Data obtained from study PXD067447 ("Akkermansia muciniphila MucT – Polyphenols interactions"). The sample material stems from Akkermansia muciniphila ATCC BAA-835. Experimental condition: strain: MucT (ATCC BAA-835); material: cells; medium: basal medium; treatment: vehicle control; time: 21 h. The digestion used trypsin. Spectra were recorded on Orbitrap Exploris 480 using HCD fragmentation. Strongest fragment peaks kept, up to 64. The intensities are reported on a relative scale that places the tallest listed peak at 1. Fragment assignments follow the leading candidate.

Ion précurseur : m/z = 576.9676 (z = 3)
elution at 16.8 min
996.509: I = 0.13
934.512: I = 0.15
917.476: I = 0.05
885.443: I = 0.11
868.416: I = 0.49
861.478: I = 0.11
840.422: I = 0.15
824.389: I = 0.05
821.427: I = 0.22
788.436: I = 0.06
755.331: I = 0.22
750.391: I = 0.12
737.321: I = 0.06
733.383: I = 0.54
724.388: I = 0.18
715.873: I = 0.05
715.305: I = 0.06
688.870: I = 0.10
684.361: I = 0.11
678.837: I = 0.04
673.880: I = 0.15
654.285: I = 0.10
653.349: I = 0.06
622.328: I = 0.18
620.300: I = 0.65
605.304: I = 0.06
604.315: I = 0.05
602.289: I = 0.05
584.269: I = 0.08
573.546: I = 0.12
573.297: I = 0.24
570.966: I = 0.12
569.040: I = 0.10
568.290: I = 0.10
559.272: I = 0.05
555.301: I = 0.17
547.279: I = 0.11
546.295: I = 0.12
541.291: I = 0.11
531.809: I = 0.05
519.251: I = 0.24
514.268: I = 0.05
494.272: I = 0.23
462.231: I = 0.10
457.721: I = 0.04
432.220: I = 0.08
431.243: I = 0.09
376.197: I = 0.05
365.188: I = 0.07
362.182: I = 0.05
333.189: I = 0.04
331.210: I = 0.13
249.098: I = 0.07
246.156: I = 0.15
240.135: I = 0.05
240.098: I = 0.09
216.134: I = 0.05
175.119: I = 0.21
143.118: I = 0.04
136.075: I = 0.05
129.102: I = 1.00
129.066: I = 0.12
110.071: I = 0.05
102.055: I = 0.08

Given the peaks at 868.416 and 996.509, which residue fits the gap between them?
Spacing 128.093 -> lysine (K), residue mass 128.095.

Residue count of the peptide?
15 amino acid residues.

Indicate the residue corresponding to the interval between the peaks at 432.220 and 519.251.
The distance between the peaks is 87.031, which fits the residue mass of serine (S), 87.032.

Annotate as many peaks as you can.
{"y1": 175.12, "y2": 246.16, "y4": 432.22, "y5": 519.25, "y6": 620.30, "y7": 733.38, "y8": 861.48, "y8 2+": 431.24, "b2": 240.10, "b5": 654.29, "b6": 755.33, "b7": 868.42, "b8": 996.51, "b9 2+": 555.30, "y6-H2O": 602.29, "b6-H2O": 737.32, "b9-H2O 2+": 546.30, "a7": 840.42, "precursor-H2O 3+": 570.97, "immonium E": 102.06}

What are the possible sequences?
[Gln->pyro-Glu]-QQREETLKLTSGEAR
Estimated confidence: almost certain
Probably co-isolated: EQSKEMKAANEKLAQQYGVR, charge 4, m/z 577.80; its peaks: y3 331.21, y4 494.27, y5 622.33, y6 750.39, y7 821.43, y8 934.51